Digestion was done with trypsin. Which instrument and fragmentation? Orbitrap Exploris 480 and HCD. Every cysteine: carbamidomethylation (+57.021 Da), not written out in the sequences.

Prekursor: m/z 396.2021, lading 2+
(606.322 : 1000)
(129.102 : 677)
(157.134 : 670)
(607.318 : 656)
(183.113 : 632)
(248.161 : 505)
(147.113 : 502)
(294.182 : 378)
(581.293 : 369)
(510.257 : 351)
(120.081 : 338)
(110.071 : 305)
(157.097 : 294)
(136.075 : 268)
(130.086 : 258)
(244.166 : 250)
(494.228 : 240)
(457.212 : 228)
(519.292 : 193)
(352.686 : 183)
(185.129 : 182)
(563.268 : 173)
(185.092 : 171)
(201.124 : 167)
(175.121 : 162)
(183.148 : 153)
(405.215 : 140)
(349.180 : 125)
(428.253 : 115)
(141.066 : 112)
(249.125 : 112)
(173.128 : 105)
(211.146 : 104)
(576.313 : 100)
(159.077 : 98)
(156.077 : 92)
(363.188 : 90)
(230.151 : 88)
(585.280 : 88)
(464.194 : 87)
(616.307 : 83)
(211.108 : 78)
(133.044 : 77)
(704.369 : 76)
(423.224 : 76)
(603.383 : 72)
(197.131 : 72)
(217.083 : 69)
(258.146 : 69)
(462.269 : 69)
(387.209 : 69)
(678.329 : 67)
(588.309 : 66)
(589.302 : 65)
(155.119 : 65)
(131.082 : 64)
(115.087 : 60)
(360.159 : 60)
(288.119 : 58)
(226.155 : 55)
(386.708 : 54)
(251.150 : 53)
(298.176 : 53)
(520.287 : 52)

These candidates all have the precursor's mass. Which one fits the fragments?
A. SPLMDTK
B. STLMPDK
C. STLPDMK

A: SPLMDTK.

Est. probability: 0.99
Peaks accounted for:
y1	147.11
y2	248.16
y3	363.19
y4	494.23
y5	607.32
y6	704.37
y6++	352.69
b2	185.09
b3	298.18
y1-H2O	129.10
y1-NH3	130.09
y2-H2O	230.15
y5-H2O	589.30
a2	157.10
int(LMD)	360.16
int(PLMD)	457.21